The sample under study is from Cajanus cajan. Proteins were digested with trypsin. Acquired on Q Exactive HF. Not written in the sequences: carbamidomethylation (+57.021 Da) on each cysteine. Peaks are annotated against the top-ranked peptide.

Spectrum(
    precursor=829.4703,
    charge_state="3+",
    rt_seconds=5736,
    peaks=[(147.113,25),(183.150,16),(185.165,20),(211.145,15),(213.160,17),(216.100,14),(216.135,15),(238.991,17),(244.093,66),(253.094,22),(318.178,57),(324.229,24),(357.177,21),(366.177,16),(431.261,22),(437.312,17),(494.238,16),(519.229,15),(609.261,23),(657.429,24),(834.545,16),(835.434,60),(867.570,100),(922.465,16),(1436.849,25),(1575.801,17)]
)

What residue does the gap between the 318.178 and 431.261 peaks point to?
It works out to 113.083, which fits leucine or isoleucine (L/I) (residue mass 113.084).

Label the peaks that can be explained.
y1 +K 147.113, y3 +GN 318.178, y4 +L 431.261, y4(2+) 216.135, y6 +LI 657.429, y8 +PI 867.570, y14 1436.849, b2 +NE 244.093, b3 +L 357.177, b4 +H 494.238, b5 +D 609.261, b7 +LL 835.434, b8 +S 922.465, a2 216.100, internal-PI-CO 183.150, internal-PI 211.145, internal-HD 253.094, internal-PIL 324.229, internal-LHD 366.177, internal-PILI 437.312

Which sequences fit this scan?
NELHDLLSKPSLNGTPILILGNK, probability 0.99